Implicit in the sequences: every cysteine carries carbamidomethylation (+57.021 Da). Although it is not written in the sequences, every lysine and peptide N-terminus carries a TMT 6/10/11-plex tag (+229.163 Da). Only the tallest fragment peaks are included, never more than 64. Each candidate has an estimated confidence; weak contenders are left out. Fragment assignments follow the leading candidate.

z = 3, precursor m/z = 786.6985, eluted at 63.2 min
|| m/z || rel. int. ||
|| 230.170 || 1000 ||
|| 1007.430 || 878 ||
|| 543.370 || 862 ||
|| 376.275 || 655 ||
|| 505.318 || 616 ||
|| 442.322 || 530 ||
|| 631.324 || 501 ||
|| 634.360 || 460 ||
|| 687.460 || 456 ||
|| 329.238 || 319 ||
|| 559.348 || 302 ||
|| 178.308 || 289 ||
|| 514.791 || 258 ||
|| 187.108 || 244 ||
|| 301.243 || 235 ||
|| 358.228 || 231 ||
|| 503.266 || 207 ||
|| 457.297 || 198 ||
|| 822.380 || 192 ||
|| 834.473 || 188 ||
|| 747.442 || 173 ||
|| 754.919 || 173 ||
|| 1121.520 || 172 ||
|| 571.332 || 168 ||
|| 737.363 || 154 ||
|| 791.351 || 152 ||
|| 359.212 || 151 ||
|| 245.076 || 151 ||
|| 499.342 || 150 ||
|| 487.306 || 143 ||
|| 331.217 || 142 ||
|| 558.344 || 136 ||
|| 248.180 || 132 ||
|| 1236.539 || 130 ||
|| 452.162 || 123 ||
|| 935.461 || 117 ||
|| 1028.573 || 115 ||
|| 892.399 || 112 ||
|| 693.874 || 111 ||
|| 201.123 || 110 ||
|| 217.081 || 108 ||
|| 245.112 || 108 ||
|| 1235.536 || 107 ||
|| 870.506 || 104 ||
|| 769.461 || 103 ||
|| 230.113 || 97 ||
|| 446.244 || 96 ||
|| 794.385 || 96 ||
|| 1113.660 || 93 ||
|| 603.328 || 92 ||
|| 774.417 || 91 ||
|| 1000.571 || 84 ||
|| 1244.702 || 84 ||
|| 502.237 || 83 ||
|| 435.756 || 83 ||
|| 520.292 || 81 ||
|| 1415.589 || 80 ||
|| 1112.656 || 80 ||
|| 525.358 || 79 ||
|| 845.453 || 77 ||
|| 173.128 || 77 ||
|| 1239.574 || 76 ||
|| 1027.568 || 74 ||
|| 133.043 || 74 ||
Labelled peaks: 376.275: y1, 505.318: y2, 634.360: y3, 747.442: y4, 834.473: y5, 359.212: b1, 446.244: b2, 503.266: b3, 631.324: b4, 791.351: b5, 892.399: b6, 1007.430: b7, 1235.536: b9, 487.306: y2-H2O, 331.217: a1, 603.328: a4, 133.043: imm C(cam), 230.170: intact tag, 1236.539: b9 isotope
Sequence: ESGQCTDIDECSLEEK (confident)
Formula: C89[13C]8H158N22[15N]2O39S2 | Calculated monoisotopic mass: 2357.0769 Da | Explained intensity: 43% | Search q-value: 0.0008 | Organism: Mus musculus

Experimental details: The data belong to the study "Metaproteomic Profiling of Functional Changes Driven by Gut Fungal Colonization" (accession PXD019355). Sample origin: Mus musculus. Conditions of this sample: material: jejunal tissue. Cleaved with trypsin. Fragmentation by HCD; spectra measured on Orbitrap Fusion Lumos.